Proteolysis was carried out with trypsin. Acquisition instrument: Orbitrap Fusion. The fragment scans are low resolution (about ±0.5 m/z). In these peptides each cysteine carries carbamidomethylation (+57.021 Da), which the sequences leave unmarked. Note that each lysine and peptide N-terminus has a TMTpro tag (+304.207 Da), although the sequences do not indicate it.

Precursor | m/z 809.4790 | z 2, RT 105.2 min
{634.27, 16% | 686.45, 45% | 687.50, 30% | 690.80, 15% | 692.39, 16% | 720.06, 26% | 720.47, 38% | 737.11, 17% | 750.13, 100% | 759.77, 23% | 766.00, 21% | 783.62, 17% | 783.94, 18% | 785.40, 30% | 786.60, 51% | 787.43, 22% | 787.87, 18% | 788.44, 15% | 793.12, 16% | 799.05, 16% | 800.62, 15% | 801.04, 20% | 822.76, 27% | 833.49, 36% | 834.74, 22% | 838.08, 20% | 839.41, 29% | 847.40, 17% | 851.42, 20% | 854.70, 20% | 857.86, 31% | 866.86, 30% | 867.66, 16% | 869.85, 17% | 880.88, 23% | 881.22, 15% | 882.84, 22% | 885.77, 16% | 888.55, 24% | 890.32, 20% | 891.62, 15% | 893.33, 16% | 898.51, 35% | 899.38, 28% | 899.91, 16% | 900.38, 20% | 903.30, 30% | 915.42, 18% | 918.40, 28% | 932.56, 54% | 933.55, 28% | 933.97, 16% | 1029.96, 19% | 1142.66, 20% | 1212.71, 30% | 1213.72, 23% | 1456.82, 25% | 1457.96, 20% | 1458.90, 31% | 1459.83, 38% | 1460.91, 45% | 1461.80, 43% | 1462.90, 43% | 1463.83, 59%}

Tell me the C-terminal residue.
R, arginine.

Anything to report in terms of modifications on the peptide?
No, none.

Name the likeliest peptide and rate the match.
TAGWIVPIGMLR
Conf.: 99%

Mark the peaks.
m/z 686.45: y6
m/z 785.40: y7 +V
m/z 898.51: y8 +I
m/z 1212.71: y11 +AGW
m/z 720.47: b4
m/z 833.49: b5 +I
m/z 932.56: b6 +V
m/z 1142.66: b8 +PI
m/z 692.39: a4
m/z 800.62: prec-H2O²⁺
m/z 933.55: b6 iso1
m/z 1213.72: y11 iso1

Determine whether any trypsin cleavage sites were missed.
There are none.